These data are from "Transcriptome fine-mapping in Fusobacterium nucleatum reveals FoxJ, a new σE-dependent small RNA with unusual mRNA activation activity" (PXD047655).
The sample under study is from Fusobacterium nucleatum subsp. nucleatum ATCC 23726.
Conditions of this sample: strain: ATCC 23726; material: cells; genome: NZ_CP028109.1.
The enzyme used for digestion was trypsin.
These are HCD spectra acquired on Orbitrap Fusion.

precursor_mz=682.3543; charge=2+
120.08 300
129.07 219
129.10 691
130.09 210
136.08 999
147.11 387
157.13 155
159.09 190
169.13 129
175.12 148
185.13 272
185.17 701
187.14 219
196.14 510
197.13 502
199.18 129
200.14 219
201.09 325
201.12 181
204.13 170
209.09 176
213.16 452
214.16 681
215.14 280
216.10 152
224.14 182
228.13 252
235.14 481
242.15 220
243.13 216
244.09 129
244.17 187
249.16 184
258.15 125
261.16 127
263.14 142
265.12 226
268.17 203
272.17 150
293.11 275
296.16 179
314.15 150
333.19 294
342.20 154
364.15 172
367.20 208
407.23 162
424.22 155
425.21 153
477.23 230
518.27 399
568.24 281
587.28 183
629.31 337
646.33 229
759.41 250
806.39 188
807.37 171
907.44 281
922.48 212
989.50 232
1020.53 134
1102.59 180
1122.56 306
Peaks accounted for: y1-18 129.10 | y1-17 130.09 | imm. Y 136.08 | y1 147.11 | imm. W 159.09 | a2 214.16 | b2-18 224.14 | b2 242.15 | b3-17 296.16 | internal QGQ 314.15 | y2 333.19 | internal AEY 364.15 | b4-18 424.22 | b4-17 425.21 | internal IAEY 477.23 | y4 518.27 | b5-18 587.28 | y5-17 629.31 | y5 646.33 | y6 759.41 | y7 922.48 | y9 1122.56
Leading candidate: QIAEYIQGQWK
Confidence: near certain, 99%
Modified residues: none; Share of listed intensity explained: 41%; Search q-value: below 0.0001; Protein's organism: Fusobacterium nucleatum; Residues the ladder does not order: Q1-I2, A3-E4, G8-Q9